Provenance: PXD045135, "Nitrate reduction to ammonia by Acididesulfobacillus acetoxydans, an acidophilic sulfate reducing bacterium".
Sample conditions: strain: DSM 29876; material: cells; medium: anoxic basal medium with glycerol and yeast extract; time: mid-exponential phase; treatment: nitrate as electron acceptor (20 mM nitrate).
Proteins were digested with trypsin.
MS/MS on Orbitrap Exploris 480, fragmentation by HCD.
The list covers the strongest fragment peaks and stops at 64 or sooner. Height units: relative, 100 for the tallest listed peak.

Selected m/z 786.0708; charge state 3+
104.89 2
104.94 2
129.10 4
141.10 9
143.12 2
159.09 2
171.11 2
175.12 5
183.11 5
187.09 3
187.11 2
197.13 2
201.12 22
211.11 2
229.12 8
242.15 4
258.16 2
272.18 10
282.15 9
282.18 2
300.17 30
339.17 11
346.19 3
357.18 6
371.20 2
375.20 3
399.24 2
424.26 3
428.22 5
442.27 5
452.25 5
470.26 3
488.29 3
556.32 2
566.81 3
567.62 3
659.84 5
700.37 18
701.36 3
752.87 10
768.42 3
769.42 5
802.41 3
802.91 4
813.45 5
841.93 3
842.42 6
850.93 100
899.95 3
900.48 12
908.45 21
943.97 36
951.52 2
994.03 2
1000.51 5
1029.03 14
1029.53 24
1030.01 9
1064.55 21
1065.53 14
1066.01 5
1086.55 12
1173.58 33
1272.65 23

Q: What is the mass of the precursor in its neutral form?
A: It is 2355.191 Da, since (m/z − 1.00728) × 3 gives that value.

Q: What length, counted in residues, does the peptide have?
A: 22 residues long.

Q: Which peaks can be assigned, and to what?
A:
ion	m/z
y(15)++	850.93
y(17)++	943.97
y(19)++ iso1	1029.53
a(2)	201.12
y(16)++	908.45
y(20)++	1064.55
y(19)++	1029.03
b(4)-H2O	339.17
y(13)++	752.87
b(3)-H2O	282.15
b(2)	229.12
y(15)-NH3++	842.42
b(4)	357.18
y(1)	175.12
y(18)++	1000.51
y(11)++	659.84
a(5)	442.27
b(5)-H2O	452.25
int(AGL)	242.15
y(14)++ iso1	802.91
y(15)-H2O++	841.93
b(5)	470.26
y(16)-NH3++	899.95
y(14)++	802.41
y(9)++	566.81
int(VA-CO)	143.12
imm W	159.09
b(2)-H2O	211.11
y(5)	556.32
int(VA)	171.11
int(PV)	197.13

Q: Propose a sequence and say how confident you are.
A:
- EVAGLADPVGEGEFWSRPNGLR: very high

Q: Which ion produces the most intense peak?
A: m/z 850.93, ion y(15)++, the last 15 residues (PVGEGEFWSRPNGLR), charge 2+.

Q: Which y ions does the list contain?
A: y1, y5, y9, y11, y13, y14, y15, y16, y17, y18, y19 and y20.

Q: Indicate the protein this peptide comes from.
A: Gamma-glutamyl phosphate reductase (proA, A0A8S0WG84), residues 86 to 107.